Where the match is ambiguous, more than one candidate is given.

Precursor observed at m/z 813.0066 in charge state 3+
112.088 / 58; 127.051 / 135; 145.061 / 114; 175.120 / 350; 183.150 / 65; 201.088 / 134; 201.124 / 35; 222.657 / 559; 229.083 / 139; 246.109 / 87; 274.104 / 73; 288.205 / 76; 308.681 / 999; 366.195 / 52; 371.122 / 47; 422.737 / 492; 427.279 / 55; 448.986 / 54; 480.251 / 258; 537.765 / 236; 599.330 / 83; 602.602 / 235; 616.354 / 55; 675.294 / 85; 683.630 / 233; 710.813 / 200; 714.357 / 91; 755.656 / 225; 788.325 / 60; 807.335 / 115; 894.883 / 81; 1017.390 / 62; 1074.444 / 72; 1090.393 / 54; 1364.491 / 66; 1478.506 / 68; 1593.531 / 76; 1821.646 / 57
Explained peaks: y1 (175.120); y2 (288.205); y3^2 (222.657); y5 (616.354); y5^2 (308.681); y6^2 (366.195); y7^2 (422.737); y8^2 (480.251); y9^2 (537.765); y11^2 (675.294); y12^2 (710.813); y18^3 (683.630); y20^3 (755.656); b2 (274.104); b9 (1017.390); b13 (1478.506); b14 (1593.531); b16 (1821.646); y3-NH3 (427.279); y5-NH3 (599.330); y6-NH3 (714.357); y14-NH3^2 (788.325); y16-NH3^2 (894.883); b3-H2O (371.122); a1 (145.061); a2 (246.109); prec-NH3^3 (807.335); immonium R-NH3 (112.088)
Shortlist:
#1 (cam)-DTDQDGRGDAC(cam)DDDIDGDRIR - uncertain
#2 D(cam)TDQDGRGDAC(cam)DDDIDGDRIR - outside chance
The doubt is over which residue is modified.
Neutral mass: 2435.998 Da

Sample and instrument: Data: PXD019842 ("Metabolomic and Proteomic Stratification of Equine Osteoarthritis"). Source species: Equus caballus. Sample conditions: material: synovial fluid; extract: ProteoMiner depleted. Enzymatic digestion was performed using trypsin. The instrument used was Q Exactive.